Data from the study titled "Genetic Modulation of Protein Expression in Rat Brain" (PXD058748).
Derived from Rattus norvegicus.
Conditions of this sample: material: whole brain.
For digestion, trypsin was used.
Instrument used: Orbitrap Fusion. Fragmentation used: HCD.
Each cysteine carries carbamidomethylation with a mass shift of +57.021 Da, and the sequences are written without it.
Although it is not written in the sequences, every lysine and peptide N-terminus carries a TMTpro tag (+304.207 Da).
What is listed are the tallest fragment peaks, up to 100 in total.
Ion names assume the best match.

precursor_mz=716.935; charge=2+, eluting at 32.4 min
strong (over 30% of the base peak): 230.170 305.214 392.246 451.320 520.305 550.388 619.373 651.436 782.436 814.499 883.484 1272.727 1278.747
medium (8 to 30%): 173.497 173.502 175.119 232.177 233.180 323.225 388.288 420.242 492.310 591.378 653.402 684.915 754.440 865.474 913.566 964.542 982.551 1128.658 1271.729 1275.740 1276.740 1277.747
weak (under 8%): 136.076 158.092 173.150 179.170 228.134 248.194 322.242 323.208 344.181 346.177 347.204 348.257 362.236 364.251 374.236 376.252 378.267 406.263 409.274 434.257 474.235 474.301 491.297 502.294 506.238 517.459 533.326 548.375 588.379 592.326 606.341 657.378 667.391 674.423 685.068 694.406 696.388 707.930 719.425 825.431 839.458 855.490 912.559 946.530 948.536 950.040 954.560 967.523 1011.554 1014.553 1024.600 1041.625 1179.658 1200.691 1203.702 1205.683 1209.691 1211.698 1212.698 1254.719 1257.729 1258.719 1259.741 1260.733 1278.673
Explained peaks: 136.076: imm. Y; 228.134: int QV; 305.214: whole tag; 364.251: a_1; 392.246: b_1; 451.320: y_1; 492.310: a_2; 502.294: b_2-H2O; 520.305: b_2; 550.388: y_2; 591.378: a_3; 619.373: b_3; 651.436: y_3; 707.930: precursor-H2O++; 754.440: a_4; 782.436: b_4; 814.499: y_4; 855.490: a_5; 865.474: b_5-H2O; 883.484: b_5; 913.566: y_5; 954.560: a_6; 964.542: b_6-H2O; 982.551: b_6; 1024.600: y_6-NH3; 1041.625: y_6
Likeliest peptide: SQVYTVK
Est. probability: 0.99
Calculated mass: 1431.8583 Da
Intensity explained: 53%
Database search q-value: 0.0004